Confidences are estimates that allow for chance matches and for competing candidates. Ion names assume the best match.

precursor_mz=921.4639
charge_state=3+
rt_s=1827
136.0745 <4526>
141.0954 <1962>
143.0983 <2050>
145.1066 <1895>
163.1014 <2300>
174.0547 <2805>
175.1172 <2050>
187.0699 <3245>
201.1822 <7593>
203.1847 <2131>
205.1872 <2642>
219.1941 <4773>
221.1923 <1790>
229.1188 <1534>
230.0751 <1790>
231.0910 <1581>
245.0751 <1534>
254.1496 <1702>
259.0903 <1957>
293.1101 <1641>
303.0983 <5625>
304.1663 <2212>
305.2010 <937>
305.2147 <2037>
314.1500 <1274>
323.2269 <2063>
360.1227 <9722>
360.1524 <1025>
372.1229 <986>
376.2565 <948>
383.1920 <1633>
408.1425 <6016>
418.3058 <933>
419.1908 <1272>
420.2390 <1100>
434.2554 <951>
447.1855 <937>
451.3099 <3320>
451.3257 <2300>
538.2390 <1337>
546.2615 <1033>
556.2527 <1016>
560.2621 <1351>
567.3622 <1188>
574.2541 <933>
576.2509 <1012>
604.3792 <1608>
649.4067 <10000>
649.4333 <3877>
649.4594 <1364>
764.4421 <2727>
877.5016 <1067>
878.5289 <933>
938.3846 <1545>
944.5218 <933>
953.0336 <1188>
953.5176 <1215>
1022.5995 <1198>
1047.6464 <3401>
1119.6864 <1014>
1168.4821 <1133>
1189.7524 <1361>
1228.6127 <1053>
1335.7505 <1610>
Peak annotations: b3 at 360.12, b2 at 303.10, imm. Y at 136.07, y1 at 451.33, intact tag at 305.21, y6 at 1335.75, y4++ at 567.36, a5 at 546.26, b5-H2O at 556.25, b5 at 574.25
Putative IDs:
1. [Acetyl]-MEGITEGVNNINISDSYK[iTRAQ8plex]K[iTRAQ8plex] (confidence 90%)
Molecular formula: C105[13C]14H196N30[15N]2O40S; Explained intensity: 21%; Backbone bonds with an ion: 6 of 18; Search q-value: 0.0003; Protein match: DNA/RNA-binding protein Alba-like domain-containing protein (Ahy_A07g037378, A0A445CIK1); Protein's organism: Arachis hypogaea

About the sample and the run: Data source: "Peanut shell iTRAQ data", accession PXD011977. The sample was taken from Arachis hypogaea. The sample: run type: fraction series; material: shell; extract: high-pH reversed-phase peptide fraction; itraq channels: mixed treatment conditions. The enzyme used for digestion was trypsin. Data acquired on TripleTOF 5600.